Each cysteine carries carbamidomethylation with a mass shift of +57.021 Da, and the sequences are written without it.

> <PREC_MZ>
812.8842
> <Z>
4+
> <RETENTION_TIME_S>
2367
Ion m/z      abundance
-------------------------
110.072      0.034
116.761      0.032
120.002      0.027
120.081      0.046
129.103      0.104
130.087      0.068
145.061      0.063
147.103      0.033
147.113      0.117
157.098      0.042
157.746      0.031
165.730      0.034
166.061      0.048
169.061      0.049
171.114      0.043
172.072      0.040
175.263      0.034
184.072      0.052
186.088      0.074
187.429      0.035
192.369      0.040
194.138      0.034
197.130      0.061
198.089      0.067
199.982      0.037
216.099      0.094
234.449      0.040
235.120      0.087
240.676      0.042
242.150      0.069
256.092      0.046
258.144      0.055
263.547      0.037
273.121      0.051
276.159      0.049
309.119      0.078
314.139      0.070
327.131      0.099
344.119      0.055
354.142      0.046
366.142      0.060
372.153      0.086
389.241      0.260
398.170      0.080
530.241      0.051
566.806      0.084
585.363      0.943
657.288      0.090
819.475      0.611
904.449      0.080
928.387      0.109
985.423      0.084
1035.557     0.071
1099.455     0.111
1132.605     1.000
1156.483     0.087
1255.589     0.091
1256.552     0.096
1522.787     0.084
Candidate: GSGFGHNGVDGNGVGQSQAGSGSTPSEPHPVLEK as its M+1 isotope
Est. probability: 90%
Calculated mass: 3246.4926 Da
Backbone bonds with an ion: 13 of 33
Protein match: YTH domain-containing family protein 2 (YTHDF2, Q9Y5A9)
Residues: 358-391
Species: Homo sapiens
Order not fixed by the main ion series: G1-S2, G3-D10, V14-Q16, S17-T24, S26-E27, P28-H29, P30-V31
Annotated peaks: 147.11 is y1, 276.16 is y2, 389.24 is y3, 585.36 is y5, 819.48 is y7, 1035.56 is y9, 1132.61 is y10, 566.81 is y10^2, 904.45 is y18^2, 145.06 is b2, 928.39 is b10, 985.42 is b11, 1099.46 is b12, 1156.48 is b13, 129.10 is y1-H2O, 130.09 is y1-NH3, 258.14 is y2-H2O, 184.07 is b3-H2O, 157.10 is int. GV, 172.07 is int. NG, 186.09 is int. GQ, 197.13 is int. PV, 198.09 is int. QS-H2O, 216.10 is int. QS, 235.12 is int. PH, 273.12 is int. GQS, 344.12 is int. DGNG, 110.07 is imm. H, 120.08 is imm. F

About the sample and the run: The origin of the sample is Homo sapiens. Proteins were digested with trypsin. Ion dissociation was performed by HCD.